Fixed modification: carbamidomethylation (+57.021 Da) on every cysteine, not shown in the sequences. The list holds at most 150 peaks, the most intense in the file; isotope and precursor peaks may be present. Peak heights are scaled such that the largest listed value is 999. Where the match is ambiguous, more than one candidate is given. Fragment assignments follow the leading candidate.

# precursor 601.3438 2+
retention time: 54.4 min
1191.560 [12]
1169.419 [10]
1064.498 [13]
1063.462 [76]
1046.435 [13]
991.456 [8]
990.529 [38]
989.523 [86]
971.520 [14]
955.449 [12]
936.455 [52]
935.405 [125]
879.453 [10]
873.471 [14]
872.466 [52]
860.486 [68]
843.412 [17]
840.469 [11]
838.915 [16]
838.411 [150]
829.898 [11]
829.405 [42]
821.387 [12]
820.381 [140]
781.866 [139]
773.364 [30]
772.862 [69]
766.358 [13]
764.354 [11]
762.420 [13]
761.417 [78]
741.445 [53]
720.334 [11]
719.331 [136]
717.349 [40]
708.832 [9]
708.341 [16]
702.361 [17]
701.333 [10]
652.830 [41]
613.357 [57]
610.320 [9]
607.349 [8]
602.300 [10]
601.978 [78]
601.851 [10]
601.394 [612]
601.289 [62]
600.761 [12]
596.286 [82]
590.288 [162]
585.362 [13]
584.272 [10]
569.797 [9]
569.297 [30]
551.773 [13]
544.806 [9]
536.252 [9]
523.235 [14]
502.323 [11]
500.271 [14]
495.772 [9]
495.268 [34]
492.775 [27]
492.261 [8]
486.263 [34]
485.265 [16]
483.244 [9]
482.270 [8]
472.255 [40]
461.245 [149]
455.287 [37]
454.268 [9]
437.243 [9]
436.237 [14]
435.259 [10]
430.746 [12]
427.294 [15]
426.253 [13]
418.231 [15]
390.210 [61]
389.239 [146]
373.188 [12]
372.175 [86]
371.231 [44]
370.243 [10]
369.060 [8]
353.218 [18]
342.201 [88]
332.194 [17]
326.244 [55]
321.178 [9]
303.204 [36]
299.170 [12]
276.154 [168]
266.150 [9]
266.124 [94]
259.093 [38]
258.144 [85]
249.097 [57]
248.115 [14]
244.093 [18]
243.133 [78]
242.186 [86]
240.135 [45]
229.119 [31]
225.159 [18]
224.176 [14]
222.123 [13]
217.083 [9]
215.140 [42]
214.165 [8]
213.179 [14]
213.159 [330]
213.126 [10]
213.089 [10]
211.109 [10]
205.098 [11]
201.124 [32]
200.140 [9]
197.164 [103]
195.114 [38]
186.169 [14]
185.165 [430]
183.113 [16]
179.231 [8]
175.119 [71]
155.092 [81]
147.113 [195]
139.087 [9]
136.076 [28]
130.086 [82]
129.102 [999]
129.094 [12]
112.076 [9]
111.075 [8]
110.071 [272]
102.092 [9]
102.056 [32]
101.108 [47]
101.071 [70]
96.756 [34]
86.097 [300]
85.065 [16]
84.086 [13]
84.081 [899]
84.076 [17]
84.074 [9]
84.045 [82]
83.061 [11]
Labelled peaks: 147.11 is y1 +K | 303.20 is y3 +GV | 418.23 is y4 +D | 761.42 is y7 +TNK | 860.49 is y8 +V | 430.75 is y8 2+ | 989.52 is y9 +E | 495.27 is y9 2+ | 544.81 is y10 2+ +V | 213.16 is b2 +LV | 342.20 is b3 +E | 129.10 is y1-H2O | 130.09 is y1-NH3 | 971.52 is y9-H2O | 486.26 is y9-H2O 2+ | 185.17 is a2 | 84.05 is immonium E-H2O | 84.08 is immonium K-NH3 | 86.10 is immonium L/I | 101.11 is immonium K | 102.06 is immonium E | 186.17 is a2 iso1 | 214.17 is b2 iso1 | 495.77 is y9 2+ iso1 | 762.42 is y7 iso1 | 990.53 is y9 iso1
Potential peptides:
  LVEVTNKDGVK (very strong)
Precursor error: +1.4 ppm | Matched intensity: 43% | Cleavages seen: 7 of 10 | Source protein: Prolyl 4-hydroxylase alpha subunit Fe(2+) 2OG dioxygenase domain-containing protein (TRIADDRAFT_64016, B3RZK4) | Order not shown by the fragments: T5-K7, G9-V10
Likely also present: KLEELKQDTEEANTR/3 at m/z 601.97, with 175.12 is y1 | 242.19 is b2 | 371.23 is b3 | 390.21 is y3 | 461.25 is y4 | 500.27 is b4 | 590.29 is y5 | 613.36 is b5 | 719.33 is y6 | 820.38 is y7 | 935.41 is y8 | 1063.46 is y9 | 1191.56 is y10

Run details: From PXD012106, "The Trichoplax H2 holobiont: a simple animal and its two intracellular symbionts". Sample organism: Trichoplax sp. H2. Recorded for this sample: material: whole animals. The peptides come from proteins digested with trypsin. Recorded with HCD fragmentation (instrument: Q Exactive).